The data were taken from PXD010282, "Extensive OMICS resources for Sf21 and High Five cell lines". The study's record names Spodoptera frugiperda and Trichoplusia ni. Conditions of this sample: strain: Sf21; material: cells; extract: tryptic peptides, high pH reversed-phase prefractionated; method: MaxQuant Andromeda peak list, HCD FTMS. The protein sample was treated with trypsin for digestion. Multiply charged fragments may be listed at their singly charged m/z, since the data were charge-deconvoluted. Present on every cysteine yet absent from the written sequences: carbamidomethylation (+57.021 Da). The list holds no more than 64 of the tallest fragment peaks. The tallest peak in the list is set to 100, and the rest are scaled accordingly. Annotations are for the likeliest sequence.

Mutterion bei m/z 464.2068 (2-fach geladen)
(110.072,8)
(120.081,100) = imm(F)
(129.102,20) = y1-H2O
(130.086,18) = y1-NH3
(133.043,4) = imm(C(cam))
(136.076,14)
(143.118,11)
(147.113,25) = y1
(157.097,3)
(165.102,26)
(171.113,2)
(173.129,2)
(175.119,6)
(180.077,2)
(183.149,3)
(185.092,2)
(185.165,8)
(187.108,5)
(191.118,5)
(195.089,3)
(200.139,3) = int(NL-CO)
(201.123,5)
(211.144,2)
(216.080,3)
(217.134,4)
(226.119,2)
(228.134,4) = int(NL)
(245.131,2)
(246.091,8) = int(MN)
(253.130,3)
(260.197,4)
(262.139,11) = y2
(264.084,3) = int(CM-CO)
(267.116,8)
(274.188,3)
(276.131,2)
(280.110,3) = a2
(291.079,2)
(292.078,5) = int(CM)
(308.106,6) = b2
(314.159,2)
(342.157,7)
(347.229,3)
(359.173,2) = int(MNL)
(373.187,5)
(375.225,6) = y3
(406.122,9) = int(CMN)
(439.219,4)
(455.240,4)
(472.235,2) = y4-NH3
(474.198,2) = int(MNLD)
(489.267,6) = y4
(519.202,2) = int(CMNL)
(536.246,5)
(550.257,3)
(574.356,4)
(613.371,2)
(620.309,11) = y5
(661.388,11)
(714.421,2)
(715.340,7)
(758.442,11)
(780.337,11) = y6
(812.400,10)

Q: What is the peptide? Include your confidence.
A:
- FCMNLDK	0.99